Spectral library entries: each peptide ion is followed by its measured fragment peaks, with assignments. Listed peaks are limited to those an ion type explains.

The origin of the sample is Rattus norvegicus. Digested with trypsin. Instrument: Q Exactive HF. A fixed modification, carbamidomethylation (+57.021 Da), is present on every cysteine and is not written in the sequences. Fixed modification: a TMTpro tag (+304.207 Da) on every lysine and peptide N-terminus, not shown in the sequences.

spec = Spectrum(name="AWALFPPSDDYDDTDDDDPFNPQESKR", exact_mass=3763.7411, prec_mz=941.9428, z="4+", masses=[120.081, 136.076, 175.119, 282.145, 300.119, 305.214, 348.257, 359.173, 376.251, 397.172, 415.146, 512.199, 534.336, 562.331, 605.372, 633.368, 675.263, 693.237, 694.453, 718.458, 746.452, 823.495, 865.525, 893.521, 1031.581, 1048.607, 1145.623, 1162.650, 1309.718, 1388.748, 1406.771, 1503.776, 1521.799, 1636.825, 1751.850, 1866.877, 1967.926, 2082.953, 2179.964, 2197.981, 2343.026, 2361.044, 2458.054, 2591.097, 2660.113, 2678.126, 2757.168, 2775.183, 2854.221, 2872.235], heights=[40, 3, 4, 2, 2, 3, 3, 2, 12, 6, 5, 11, 2, 14, 4, 59, 3, 3, 5, 7, 88, 2, 15, 60, 5, 30, 2, 9, 3, 2, 100, 2, 16, 11, 12, 8, 14, 13, 2, 11, 2, 9, 1, 4, 2, 7, 5, 23, 13, 97], ion=["Imm-F", "Imm-Y", "y1", "int. PPS", "int. PSD", "intact tag", "a1", "int. PFN", "b1", "int. PPSD", "int. PSDD", "int. PPSDD", "a2", "b2", "a3", "b3", "int. PPSDDY", "int. PSDDYD", "y3", "a4", "b4", "y4", "a5", "b5", "y6-NH3", "y6", "y7-NH3", "y7", "y8", "y9-H2O", "y9", "y10-H2O", "y10", "y11", "y12", "y13", "y14", "y15", "y16-H2O", "y16", "y17-H2O", "y17", "y18-H2O", "y19", "y20-H2O", "y20", "y21-H2O", "y21", "y22-H2O", "y22"])
P(correct): 0.99

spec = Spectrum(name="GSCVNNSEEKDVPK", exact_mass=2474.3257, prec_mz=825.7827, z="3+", masses=[305.214, 362.236, 449.268, 451.320, 548.372, 581.303, 609.299, 647.441, 680.372, 708.366, 762.468, 776.445, 822.409, 936.452, 1023.484, 1152.520, 1194.770, 1281.568, 1323.812, 1452.854, 1539.882, 1653.929, 1685.879, 1713.869, 1767.969, 1811.875, 1828.897, 1899.969, 1910.941, 1927.965, 2025.028, 2114.105, 2475.331], heights=[7, 3, 1, 6, 48, 1, 5, 14, 3, 5, 6, 1, 5, 5, 3, 4, 5, 5, 5, 2, 3, 2, 1, 6, 2, 4, 45, 4, 2, 21, 2, 1, 100], ion=["intact tag", "b1", "b2", "y1", "y2", "a3", "b3", "y3", "a4", "b4", "y4", "int. EKDV", "b5", "b6", "b7", "b8", "y5", "b9", "y6", "y7", "y8", "y9", "a10", "b10", "y10", "b11-NH3", "b11", "a12", "b12-NH3", "b12", "b13", "y13", "p"])
P(correct): 0.99

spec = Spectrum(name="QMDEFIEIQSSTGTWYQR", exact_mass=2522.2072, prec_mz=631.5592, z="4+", masses=[120.081, 136.076, 158.092, 159.076, 159.092, 175.119, 198.087, 215.139, 216.098, 225.123, 233.165, 242.150, 243.134, 245.077, 247.075, 261.160, 286.151, 292.130, 303.178, 305.214, 353.182, 371.191, 390.203, 392.145, 405.278, 433.273, 449.214, 466.241, 536.318, 547.286, 564.313, 635.293, 652.320, 679.340, 753.367, 780.387, 792.378, 808.383, 893.426, 911.436, 927.456, 937.438, 955.451, 980.457, 998.469, 1067.493, 1085.500, 1195.546, 1197.578, 1213.559, 1326.644, 1455.687], heights=[72, 12, 2, 2, 14, 14, 4, 14, 3, 4, 8, 6, 12, 7, 4, 5, 4, 3, 7, 7, 5, 3, 4, 2, 5, 42, 3, 22, 2, 3, 14, 4, 22, 36, 9, 11, 8, 100, 7, 16, 9, 4, 43, 6, 13, 9, 24, 8, 10, 9, 3, 2], ion=["Imm-F", "Imm-Y", "y1-NH3", "int. TG", "Imm-W", "y1", "int. QS-H2O", "int. IE-CO", "int. QS", "int. IE-H2O", "int. FI-CO", "int. IQ", "int. IE", "int. DE", "int. MD", "int. FI", "y2-NH3", "int. YQ", "y2", "intact tag", "int. EIQ-H2O", "int. EIQ", "int. EFI", "int. DEF", "a1", "b1", "y3-NH3", "y3", "a2", "b2-NH3", "b2", "y4-NH3", "y4", "b3", "y5", "a4", "y6-H2O", "b4", "y7-H2O", "y7", "a5", "b5-H2O", "b5", "y16(2+)", "y8", "y9-H2O", "y9", "y10-H2O", "b7", "y10", "y11", "y12"])
P(correct): 0.99

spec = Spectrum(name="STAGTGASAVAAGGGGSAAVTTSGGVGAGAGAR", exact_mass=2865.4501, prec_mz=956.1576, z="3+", masses=[143.118, 158.092, 159.076, 171.113, 175.119, 242.150, 257.125, 258.145, 286.151, 303.178, 305.214, 374.215, 392.246, 431.236, 493.294, 502.273, 559.294, 564.331, 621.353, 658.363, 715.385, 722.400, 761.411, 772.405, 779.422, 822.465, 832.447, 850.459, 859.438, 909.495, 919.480, 937.490, 960.486, 980.533, 990.517, 1008.528, 1043.524, 1061.533, 1079.598, 1089.587, 1107.596, 1160.602, 1160.622, 1178.633, 1213.632, 1231.640, 1249.670, 1284.669, 1302.677, 1306.692, 1363.718, 1389.708, 1402.728, 1420.735, 1446.729, 1459.746, 1477.756, 1503.751, 1546.778, 1560.770, 1599.783, 1617.794, 1617.812, 1670.828, 1688.832, 1688.854, 1741.870, 1759.868], heights=[2, 2, 2, 3, 8, 2, 2, 2, 3, 6, 2, 3, 3, 11, 4, 6, 29, 14, 11, 6, 15, 25, 25, 36, 29, 3, 8, 57, 37, 4, 69, 43, 38, 4, 92, 67, 3, 94, 3, 7, 100, 53, 3, 75, 4, 53, 36, 2, 26, 15, 11, 13, 3, 8, 14, 4, 8, 14, 6, 19, 5, 40, 5, 3, 19, 4, 2, 13], ion=["int. AV-CO", "y1-NH3", "int. GT", "int. AV", "y1", "int. AVA", "int. AAGG", "int. SAV", "y3-NH3", "y3", "intact tag", "y4", "b1", "y5", "b2", "y6", "y7", "b3", "b4", "y8", "y9", "b5", "b6-H2O", "y10", "b6", "a7", "b7-H2O", "b7", "y11", "a8", "b8-H2O", "b8", "y12", "a9", "b9-H2O", "b9", "y13-H2O", "y13", "a10", "b10-H2O", "b10", "y14", "b11-H2O", "b11", "y15-H2O", "y15", "b12", "y16-H2O", "y16", "b13", "b14", "y17", "b15-H2O", "b15", "y18", "b16-H2O", "b16", "y19", "b17-H2O", "y20", "y21-H2O", "y21", "b18-H2O", "y22-H2O", "y22", "b19-H2O", "y23-H2O", "y23"])
P(correct): 0.99

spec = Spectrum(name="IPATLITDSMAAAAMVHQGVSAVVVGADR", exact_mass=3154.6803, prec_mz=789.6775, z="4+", masses=[110.071, 143.081, 175.119, 187.144, 197.128, 214.118, 215.139, 217.082, 237.134, 266.124, 274.122, 285.155, 286.103, 290.116, 304.114, 305.214, 345.159, 390.303, 401.177, 418.204, 418.298, 422.214, 517.272, 586.388, 616.341, 669.425, 687.435, 715.409, 772.525, 782.509, 786.446, 800.519, 873.478, 913.603, 972.547, 996.640, 1005.492, 1014.650, 1029.568, 1111.668, 1129.680, 1139.615, 1140.602, 1157.626, 1198.699, 1216.709, 1294.685, 1329.739, 1376.730, 1393.754, 1418.788, 1489.831, 1524.793, 1595.830, 1666.867, 1720.880, 1737.904, 1790.919, 1808.941, 1939.983, 2027.014, 2142.041, 2184.146, 2225.083, 2243.089, 2338.162, 2356.168, 2441.279], heights=[9, 2, 13, 3, 2, 4, 5, 4, 3, 4, 3, 4, 7, 2, 6, 3, 4, 4, 2, 16, 53, 2, 15, 16, 16, 48, 69, 10, 5, 37, 8, 100, 29, 47, 7, 10, 3, 27, 58, 3, 2, 4, 6, 45, 16, 15, 86, 5, 2, 26, 5, 3, 20, 24, 24, 3, 30, 4, 37, 13, 19, 18, 3, 6, 31, 2, 6, 3], ion=["Imm-H", "int. AA", "y1", "int. TL-CO", "int. TL-H2O", "int. AAA", "int. TL", "int. TD", "int. VH", "int. HQ", "int. MAA", "int. QGV", "int. TDS-H2O", "int. SMA", "int. TDS", "intact tag", "int. MAAA", "a1", "y4-NH3", "y4", "b1", "int. VHQG", "y5", "b3", "y6", "b4-H2O", "b4", "y7", "a5", "b5-H2O", "y8", "b5", "y9", "b6", "y10", "b7-H2O", "y21-NH3(2+)", "b7", "y11", "b8-H2O", "b8", "y12-H2O", "y12-NH3", "y12", "b9-H2O", "b9", "y13", "b10-H2O", "y14-NH3", "y14", "b11", "b12", "y15", "y16", "y17", "y18-NH3", "y18", "y19-H2O", "y19", "y20", "y21", "y22", "b19", "y23-H2O", "y23", "y24-H2O", "y24", "b22"])
P(correct): 0.99

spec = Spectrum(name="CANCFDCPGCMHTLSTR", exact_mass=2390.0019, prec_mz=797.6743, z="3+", masses=[110.071, 120.081, 155.081, 158.092, 175.119, 186.087, 239.114, 263.103, 269.106, 275.081, 276.065, 276.166, 280.111, 305.214, 308.106, 315.112, 346.172, 363.198, 423.133, 429.137, 437.250, 465.245, 476.282, 508.287, 536.282, 537.177, 559.320, 577.330, 583.211, 622.330, 650.324, 684.259, 696.378, 697.363, 714.389, 782.359, 810.354, 827.419, 845.429, 929.430, 957.427, 987.447, 988.437, 1005.459, 1044.470, 1055.425, 1062.481, 1072.451, 1141.524, 1142.515, 1159.533, 1204.485, 1215.452, 1232.481, 1302.545, 1319.564, 1386.555, 1417.573, 1434.591, 1546.586, 1581.660, 1814.684, 1898.722], heights=[10, 26, 2, 1, 7, 2, 2, 3, 2, 1, 1, 3, 3, 3, 1, 8, 1, 11, 6, 1, 2, 19, 10, 2, 17, 1, 2, 22, 3, 4, 42, 2, 4, 2, 30, 9, 40, 1, 20, 4, 6, 1, 1, 15, 1, 4, 32, 39, 3, 8, 100, 8, 1, 14, 9, 27, 1, 2, 14, 1, 5, 2, 1], ion=["Imm-H", "Imm-F", "int. PG", "y1-NH3", "y1", "int. AN", "int. HT", "int. FD", "int. MH", "int. NC", "int. DC", "y2", "int. CF-CO", "intact tag", "int. CF", "int. CPG", "y3-NH3", "y3", "int. CFD", "int. CMH", "a1", "b1", "y4", "a2", "b2", "int. NCFD", "y5-H2O", "y5", "int. PGCMH", "a3", "b3", "int. PGCMHT", "y6-H2O", "y6-NH3", "y6", "a4", "b4", "y7-H2O", "y7", "a5", "b5", "y8-H2O", "y8-NH3", "y8", "y9-H2O", "b6-NH3", "y9", "b6", "y10-H2O", "y10-NH3", "y10", "a7", "b7-NH3", "b7", "y11-NH3", "y11", "b9", "y12-NH3", "y12", "b10", "y13", "b12", "b13-NH3"])
P(correct): 0.99